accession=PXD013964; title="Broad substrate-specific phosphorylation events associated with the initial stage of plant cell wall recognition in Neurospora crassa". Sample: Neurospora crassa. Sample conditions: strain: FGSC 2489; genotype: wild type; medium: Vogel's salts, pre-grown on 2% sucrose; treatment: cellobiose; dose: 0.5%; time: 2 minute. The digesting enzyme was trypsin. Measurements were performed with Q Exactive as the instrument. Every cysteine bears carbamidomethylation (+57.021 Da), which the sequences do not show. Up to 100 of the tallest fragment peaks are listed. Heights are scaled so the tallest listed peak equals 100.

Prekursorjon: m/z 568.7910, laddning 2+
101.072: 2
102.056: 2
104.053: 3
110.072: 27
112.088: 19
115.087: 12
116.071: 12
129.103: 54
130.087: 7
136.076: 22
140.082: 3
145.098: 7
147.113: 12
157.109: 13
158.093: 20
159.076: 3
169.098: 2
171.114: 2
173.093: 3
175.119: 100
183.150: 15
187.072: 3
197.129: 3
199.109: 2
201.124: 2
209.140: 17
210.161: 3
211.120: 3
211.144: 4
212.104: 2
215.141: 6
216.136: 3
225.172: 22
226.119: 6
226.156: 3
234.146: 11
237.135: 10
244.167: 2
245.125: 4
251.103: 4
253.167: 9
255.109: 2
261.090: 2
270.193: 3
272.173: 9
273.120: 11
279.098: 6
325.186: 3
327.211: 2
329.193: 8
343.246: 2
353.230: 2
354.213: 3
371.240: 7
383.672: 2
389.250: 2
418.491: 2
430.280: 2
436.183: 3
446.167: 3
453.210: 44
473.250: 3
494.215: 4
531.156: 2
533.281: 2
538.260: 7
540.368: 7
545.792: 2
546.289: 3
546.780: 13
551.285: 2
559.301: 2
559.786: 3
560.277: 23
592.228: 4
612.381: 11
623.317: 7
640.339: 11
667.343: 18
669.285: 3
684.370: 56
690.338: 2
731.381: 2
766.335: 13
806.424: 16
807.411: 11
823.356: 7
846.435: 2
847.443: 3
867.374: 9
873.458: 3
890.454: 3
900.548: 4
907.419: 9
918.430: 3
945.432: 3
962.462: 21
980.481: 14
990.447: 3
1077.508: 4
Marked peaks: [(175.119, "y1"), (453.210, "y3"), (669.285, "y5"), (766.335, "y6"), (383.672, "y6++"), (867.374, "y7"), (980.481, "y8"), (270.193, "b2"), (371.240, "b3"), (684.370, "b6"), (847.443, "b7"), (962.462, "b8"), (157.109, "y1-H2O"), (158.093, "y1-NH3"), (273.120, "y2-NH3"), (436.183, "y3-NH3"), (253.167, "b2-NH3"), (353.230, "b3-H2O"), (354.213, "b3-NH3"), (667.343, "b6-NH3"), (945.432, "b8-NH3"), (343.246, "a3"), (559.786, "p-H2O++"), (560.277, "p-NH3++"), (171.114, "internal TP-CO"), (197.129, "internal LT-H2O"), (199.109, "internal TP"), (215.141, "internal LT"), (251.103, "internal DY-CO"), (279.098, "internal DY"), (592.228, "internal PTDYD"), (112.088, "immonium R-NH3"), (136.076, "immonium Y")]
Proposed peptide: RLTPTDYDR 99%
Modifications: none
Theoretical neutral mass: 1135.5622 Da
Mass error: +4.6 ppm
Cleavages seen: 7 of 8
Protein match: assimilatory sulfite reductase (NADPH) (cys-2, Q7RZE3)
Species: Neurospora crassa
Measured neutral mass: 1135.567 Da